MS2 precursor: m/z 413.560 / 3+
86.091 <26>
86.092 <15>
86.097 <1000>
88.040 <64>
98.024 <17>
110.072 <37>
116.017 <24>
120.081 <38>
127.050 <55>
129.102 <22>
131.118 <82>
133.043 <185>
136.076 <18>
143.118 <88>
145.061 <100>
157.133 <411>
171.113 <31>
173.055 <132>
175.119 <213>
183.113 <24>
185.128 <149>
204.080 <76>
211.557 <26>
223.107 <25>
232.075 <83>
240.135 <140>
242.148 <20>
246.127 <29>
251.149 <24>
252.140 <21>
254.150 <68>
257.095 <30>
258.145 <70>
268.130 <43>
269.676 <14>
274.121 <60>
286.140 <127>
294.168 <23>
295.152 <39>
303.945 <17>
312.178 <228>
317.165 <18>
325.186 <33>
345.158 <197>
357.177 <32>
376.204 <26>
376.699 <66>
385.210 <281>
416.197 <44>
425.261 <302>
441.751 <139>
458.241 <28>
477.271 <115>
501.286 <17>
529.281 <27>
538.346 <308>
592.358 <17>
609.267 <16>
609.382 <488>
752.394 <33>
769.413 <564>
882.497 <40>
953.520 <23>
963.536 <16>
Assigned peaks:
175.119  y1
312.178  y2
425.261  y3
538.346  y4
269.676  y4(2+)
609.382  y5
769.413  y6
385.210  y6(2+)
882.497  y7
441.751  y7(2+)
477.271  y8(2+)
173.055  b2
286.140  b3
357.177  b4
294.168  y2-H2O
295.152  y2-NH3
592.358  y5-NH3
376.699  y6-NH3(2+)
268.130  b3-H2O
88.040  a1
145.061  a2
258.145  a3
143.118  internal-GL-CO
157.133  internal-LA-CO
171.113  internal-GL
185.128  internal-LA
204.080  internal-C(cam)A-CO
232.075  internal-C(cam)A
242.148  internal-GLA
246.127  internal-LC(cam)-CO
251.149  internal-IH
274.121  internal-LC(cam)
345.158  internal-ALC(cam)
416.197  internal-ALC(cam)A
458.241  internal-LALC(cam)
86.097  L/I immonium
110.072  H immonium
133.043  C(cam) immonium
Assignment: DGLALC(cam)ALIHR (prob. 99%)
Mods: carbamidomethylation on C6
Theoretical neutral mass: 1237.6601 Da
Bonds covered: 9 of 10
Order taken from the database: D1-G2

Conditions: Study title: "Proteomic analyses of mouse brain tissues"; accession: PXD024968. The sample under study is from Mus musculus. The peptides result from digestion with trypsin. Spectra were acquired by HCD fragmentation; the instrument was Q Exactive HF.